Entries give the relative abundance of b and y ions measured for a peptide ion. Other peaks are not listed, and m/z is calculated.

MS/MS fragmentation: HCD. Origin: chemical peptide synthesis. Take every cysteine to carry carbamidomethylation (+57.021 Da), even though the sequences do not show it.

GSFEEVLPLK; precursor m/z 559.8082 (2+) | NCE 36
BEGIN PEAKS
145.061, int 4.8 b2
147.113, int 18.8 y1
260.197, int 9.5 y2
292.129, int 1.9 b3
357.250, int 100.0 y3
421.172, int 1.7 b4
470.334, int 20.2 y4
487.781, int 0.5 y8 2+
550.214, int 1.2 b5
569.402, int 9.8 y5
649.283, int 0.7 b6
698.445, int 22.1 y6
827.487, int 19.4 y7
974.556, int 2.8 y8
END PEAKS

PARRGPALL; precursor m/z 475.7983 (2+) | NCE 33
BEGIN PEAKS
132.102, int 100.0 y1
169.097, int 33.1 b2
245.186, int 70.3 y2
269.664, int 15.1 b5 2+
353.709, int 60.0 b7 2+
391.753, int 16.1 y7 2+
410.251, int 66.4 b8 2+
427.272, int 37.3 y8 2+
481.299, int 23.1 b4
538.321, int 14.8 b5
626.398, int 29.8 y6
END PEAKS

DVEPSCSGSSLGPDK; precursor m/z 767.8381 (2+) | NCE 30
BEGIN PEAKS
147.113, int 3.9 y1
215.103, int 40.7 b2
262.140, int 2.0 y2
344.145, int 6.8 b3
359.193, int 9.5 y3
416.214, int 28.3 y4
441.198, int 0.6 b4
504.227, int 4.3 y10 2+
529.298, int 7.4 y5
547.743, int 2.0 y11 2+
596.269, int 100.0 y12 2+
616.330, int 9.1 y6
660.790, int 2.1 y13 2+
703.362, int 5.7 y7
760.384, int 19.4 y8
847.416, int 31.3 y9
1007.446, int 22.2 y10
1094.478, int 27.7 y11
1191.531, int 72.1 y12
1320.574, int 5.2 y13
END PEAKS

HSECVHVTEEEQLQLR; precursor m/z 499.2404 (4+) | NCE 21
BEGIN PEAKS
175.119, int 9.9 y1
208.634, int 4.5 y3 2+
225.098, int 0.9 b2
265.176, int 10.8 y4 2+
288.203, int 28.3 y2
329.206, int 7.6 y5 2+
375.653, int 2.1 b6 2+
393.727, int 0.8 y6 2+
403.505, int 0.8 b10 3+
416.262, int 79.3 y3
425.187, int 4.8 b7 2+
446.519, int 10.5 b11 3+
475.711, int 11.6 b8 2+
489.205, int 8.7 b12 3+
526.900, int 2.9 b13 3+
529.346, int 77.1 y4
540.232, int 36.1 b9 2+
604.754, int 100.0 b10 2+
613.240, int 1.0 b5
657.404, int 30.9 y5
669.275, int 75.7 b11 2+
733.304, int 66.6 b12 2+
750.299, int 0.9 b6
786.447, int 2.0 y6
789.846, int 4.2 b13 2+
849.367, int 3.1 b7
853.876, int 1.0 b14 2+
END PEAKS

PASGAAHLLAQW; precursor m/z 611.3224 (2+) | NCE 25
BEGIN PEAKS
169.097, int 35.2 b2
205.097, int 42.3 y1
256.129, int 10.0 b3
296.646, int 4.0 b7 2+
313.151, int 2.4 b4
333.156, int 29.9 y2
353.188, int 12.5 b8 2+
384.188, int 4.9 b5
404.193, int 14.7 y3
409.730, int 21.6 b9 2+
445.248, int 33.8 b10 2+
455.225, int 5.5 b6
509.277, int 100.0 b11 2+
517.277, int 4.1 y4
527.277, int 0.4 y10 2+
562.796, int 0.3 y11 2+
592.284, int 14.6 b7
630.361, int 3.6 y5
705.368, int 17.7 b8
767.420, int 3.7 y6
818.452, int 29.6 b9
838.457, int 2.9 y7
889.489, int 36.9 b10
909.494, int 1.2 y8
966.516, int 3.9 y9
1017.548, int 28.4 b11
1053.548, int 20.0 y10
1124.585, int 8.0 y11
END PEAKS

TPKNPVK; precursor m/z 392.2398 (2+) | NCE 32
BEGIN PEAKS
147.113, int 95.4 y1
341.716, int 100.0 y6 2+
343.234, int 19.9 y3
441.246, int 84.0 b4
457.277, int 23.8 y4
585.372, int 42.4 y5
682.425, int 20.2 y6
END PEAKS